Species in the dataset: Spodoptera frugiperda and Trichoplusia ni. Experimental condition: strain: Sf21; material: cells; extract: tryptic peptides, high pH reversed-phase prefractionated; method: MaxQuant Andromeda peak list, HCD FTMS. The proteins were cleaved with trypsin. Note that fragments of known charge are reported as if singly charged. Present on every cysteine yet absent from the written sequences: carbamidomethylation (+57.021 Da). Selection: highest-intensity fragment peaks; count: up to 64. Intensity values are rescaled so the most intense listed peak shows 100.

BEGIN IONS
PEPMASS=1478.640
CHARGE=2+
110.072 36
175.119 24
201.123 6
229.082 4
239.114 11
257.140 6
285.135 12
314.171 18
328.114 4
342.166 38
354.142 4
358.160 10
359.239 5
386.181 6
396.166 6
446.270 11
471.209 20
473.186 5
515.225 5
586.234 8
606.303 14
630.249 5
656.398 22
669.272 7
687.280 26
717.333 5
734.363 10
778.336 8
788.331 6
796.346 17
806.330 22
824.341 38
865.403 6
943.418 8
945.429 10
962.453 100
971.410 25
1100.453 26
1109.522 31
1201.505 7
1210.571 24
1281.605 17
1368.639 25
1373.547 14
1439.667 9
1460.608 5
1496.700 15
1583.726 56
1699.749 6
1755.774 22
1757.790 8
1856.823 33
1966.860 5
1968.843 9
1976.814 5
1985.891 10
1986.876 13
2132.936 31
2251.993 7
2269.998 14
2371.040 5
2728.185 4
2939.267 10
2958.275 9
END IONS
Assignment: (+42.01)-ADIEDTHFETGDSGASATFPMQCSALR (0.99)
Cleavages seen: 23 of 26
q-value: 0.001
From protein: Eukaryotic translation initiation factor 5A (eIF-5A, P62925)
Protein positions: 2-28
Measured neutral mass: 2955.265 Da
Order not fixed by the main ion series: A1-D2, G11-D12, A25-L26
Fragment assignments:
  110.072 immonium H
  175.119 y_1
  229.082 b_2
  239.114 int TH
  257.140 int HF-CO
  285.135 int HF
  314.171 a_3
  342.166 b_3
  354.142 int DTH
  358.160 int DIE
  359.239 y_3
  386.181 int THF
  446.270 y_4
  471.209 b_4
  473.186 int DIED
  515.225 int THFE
  586.234 b_5
  606.303 y_5
  669.272 b_6-H2O
  687.280 b_6
  717.333 y_6-NH3
  734.363 y_6
  796.346 a_7
  806.330 b_7-H2O
  824.341 b_7
  865.403 y_7
  943.418 a_8
  945.429 y_8-NH3
  962.453 y_8
  971.410 b_8
  1100.453 b_9
  1109.522 y_9
  1201.505 b_10
  1210.571 y_10
  1281.605 y_11
  1368.639 y_12
  1373.547 b_12
  1439.667 y_13
  1496.700 y_14
  1583.726 y_15
  1755.774 y_17
  1856.823 y_18
  1968.843 y_19-NH3
  1976.814 b_19-H2O
  2132.936 y_20
  2251.993 y_21-H2O
  2269.998 y_21
  2371.040 y_22
  2728.185 y_25